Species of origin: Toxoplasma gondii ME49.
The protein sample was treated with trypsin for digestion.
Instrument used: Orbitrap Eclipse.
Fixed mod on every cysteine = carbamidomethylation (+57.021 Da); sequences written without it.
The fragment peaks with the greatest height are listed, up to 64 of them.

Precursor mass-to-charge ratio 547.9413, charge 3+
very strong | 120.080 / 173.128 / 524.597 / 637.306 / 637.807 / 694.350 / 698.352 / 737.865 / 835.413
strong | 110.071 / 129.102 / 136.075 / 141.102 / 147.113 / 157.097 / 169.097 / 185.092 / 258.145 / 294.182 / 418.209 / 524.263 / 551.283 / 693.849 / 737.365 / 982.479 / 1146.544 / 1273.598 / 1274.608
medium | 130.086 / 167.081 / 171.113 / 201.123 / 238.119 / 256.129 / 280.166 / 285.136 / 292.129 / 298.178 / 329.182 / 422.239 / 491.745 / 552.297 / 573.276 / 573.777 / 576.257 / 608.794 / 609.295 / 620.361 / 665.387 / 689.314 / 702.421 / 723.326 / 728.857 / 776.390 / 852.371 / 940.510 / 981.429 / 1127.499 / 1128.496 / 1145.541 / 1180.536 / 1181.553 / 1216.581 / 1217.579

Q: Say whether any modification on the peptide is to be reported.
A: Negative.

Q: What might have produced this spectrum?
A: APSLGAYFHFEQFK
Posterior probability: 99%
Other candidates: none found

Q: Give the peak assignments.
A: 737.865 is y12++ 13C | 637.807 is y10++ 13C | 835.413 is y6+ | 637.306 is y10++ | 173.128 is int(SL-CO) | 698.352 is y5+ | 120.080 is immonium F | 141.102 is a2+ | 737.365 is y12++ | 982.479 is y7+ | 136.075 is immonium Y | 1274.608 is y10+ 13C | 1273.598 is y10+ | 258.145 is int(SLG) | 169.097 is b2+ | 693.849 is y11++ | 294.182 is y2+ | 185.092 is int(PS) | 147.113 is y1+ | 110.071 is immonium H | 524.263 is y13+++ | 129.102 is y1-H2O+ | 418.209 is y6++ | 157.097 is int(PS-CO) | 551.283 is y4+ | 201.123 is int(SL) | 573.777 is y8++ 13C | 1145.541 is y8+ | 573.276 is y8++ | 130.086 is y1-NH3+ | 292.129 is int(GAY) | 609.295 is y9++ 13C | 491.745 is y7++ | 167.081 is int(PS-H2O) | 608.794 is y9++ | 256.129 is b3+ | 285.136 is int(FH) | 422.239 is y3+ | 280.166 is int(PSL-H2O) | 329.182 is int(SLGA) | 1217.579 is y9+ 13C | 238.119 is b3-H2O+ | 298.178 is int(PSL) | 171.113 is int(LG) | 1216.581 is y9+ | 728.857 is y12-NH3++